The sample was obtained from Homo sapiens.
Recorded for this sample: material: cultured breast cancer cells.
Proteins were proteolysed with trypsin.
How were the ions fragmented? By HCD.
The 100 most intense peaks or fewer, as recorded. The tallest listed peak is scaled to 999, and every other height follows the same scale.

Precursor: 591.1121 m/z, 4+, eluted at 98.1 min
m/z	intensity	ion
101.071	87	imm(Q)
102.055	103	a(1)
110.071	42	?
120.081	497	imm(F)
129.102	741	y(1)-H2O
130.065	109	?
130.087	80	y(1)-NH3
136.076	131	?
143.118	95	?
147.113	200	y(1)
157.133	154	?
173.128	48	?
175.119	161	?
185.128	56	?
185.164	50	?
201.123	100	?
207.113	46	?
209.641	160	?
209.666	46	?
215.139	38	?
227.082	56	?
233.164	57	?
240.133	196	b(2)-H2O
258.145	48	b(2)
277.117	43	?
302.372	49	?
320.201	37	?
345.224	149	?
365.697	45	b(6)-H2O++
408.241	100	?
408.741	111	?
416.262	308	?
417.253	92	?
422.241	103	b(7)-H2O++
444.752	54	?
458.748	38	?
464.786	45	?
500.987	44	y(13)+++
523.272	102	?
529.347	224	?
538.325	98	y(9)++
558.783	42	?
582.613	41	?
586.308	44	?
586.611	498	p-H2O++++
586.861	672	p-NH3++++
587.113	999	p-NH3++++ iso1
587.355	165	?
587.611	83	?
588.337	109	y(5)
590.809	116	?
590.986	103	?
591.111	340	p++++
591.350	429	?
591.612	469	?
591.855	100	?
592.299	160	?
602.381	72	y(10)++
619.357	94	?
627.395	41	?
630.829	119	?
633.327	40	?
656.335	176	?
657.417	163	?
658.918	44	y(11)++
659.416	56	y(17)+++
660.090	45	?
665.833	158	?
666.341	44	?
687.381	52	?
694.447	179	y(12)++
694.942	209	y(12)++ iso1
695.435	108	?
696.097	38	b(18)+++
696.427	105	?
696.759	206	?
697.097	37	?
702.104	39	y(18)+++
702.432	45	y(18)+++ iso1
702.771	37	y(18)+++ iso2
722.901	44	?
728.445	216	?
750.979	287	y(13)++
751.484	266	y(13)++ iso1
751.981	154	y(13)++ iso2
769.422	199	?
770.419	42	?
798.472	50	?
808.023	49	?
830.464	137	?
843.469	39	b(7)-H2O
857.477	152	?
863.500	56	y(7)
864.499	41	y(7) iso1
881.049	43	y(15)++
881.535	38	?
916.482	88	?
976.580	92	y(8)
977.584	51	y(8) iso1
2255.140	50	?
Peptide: EKQSKFILALKVLFKAQLEK (99%)
Modified residues: none
Intensity explained: 49%
Observed mass: 2360.419 Da
Order not fixed by the main ion series: E1-K2, S4-K5, F6-I7, F14-K15, A16-L18